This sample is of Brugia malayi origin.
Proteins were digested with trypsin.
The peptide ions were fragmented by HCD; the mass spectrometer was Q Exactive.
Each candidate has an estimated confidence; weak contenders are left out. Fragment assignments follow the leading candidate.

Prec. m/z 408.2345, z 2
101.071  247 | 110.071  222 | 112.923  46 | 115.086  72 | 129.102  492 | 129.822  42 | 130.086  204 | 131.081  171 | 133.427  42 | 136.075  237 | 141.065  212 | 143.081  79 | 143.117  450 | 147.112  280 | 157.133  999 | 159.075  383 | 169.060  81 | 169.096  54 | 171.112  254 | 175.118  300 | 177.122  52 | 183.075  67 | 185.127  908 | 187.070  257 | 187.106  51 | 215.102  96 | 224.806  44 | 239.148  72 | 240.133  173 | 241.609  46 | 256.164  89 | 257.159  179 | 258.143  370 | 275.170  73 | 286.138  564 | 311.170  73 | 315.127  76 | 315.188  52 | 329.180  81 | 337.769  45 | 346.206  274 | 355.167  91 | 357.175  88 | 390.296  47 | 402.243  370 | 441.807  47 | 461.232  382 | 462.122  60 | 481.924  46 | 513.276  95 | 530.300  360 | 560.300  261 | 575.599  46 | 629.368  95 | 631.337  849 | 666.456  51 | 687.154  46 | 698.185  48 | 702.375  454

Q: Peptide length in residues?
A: It has 8 residues.

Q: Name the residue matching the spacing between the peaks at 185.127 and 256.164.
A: The observed gap, 71.037, agrees with the residue mass of alanine (A), 71.037.

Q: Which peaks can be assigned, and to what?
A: {"147.112": "y1", "275.170": "y2", "346.206": "y3", "461.232": "y4", "560.300": "y5", "631.337": "y6", "702.375": "y7", "185.127": "b2", "256.164": "b3", "129.102": "y1-H2O", "130.086": "y1-NH3", "257.159": "y2-H2O", "258.143": "y2-NH3", "329.180": "y3-NH3", "157.133": "a2", "115.086": "internal-AA-CO", "143.081": "internal-AA", "143.117": "internal-AV-CO", "159.075": "internal-DA-CO", "171.112": "internal-AV", "187.070": "internal-DA", "187.106": "internal-VD-CO", "215.102": "internal-VD", "286.138": "internal-AVD", "315.127": "internal-DAQ", "357.175": "internal-AAVD", "101.071": "immonium Q"}

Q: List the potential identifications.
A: LAAVDAQK (0.99)

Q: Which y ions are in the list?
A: y1, y2, y3, y4, y5, y6 and y7.

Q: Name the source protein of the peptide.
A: BMA-LST-3, isoform c (Bma-lst-3, A0A1U7F2L8), residues 556 to 563 (shared; other genes: 1).

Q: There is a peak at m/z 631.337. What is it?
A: m/z 631.337 is identified as y6, representing the last 6 residues (AVDAQK), charge 1+.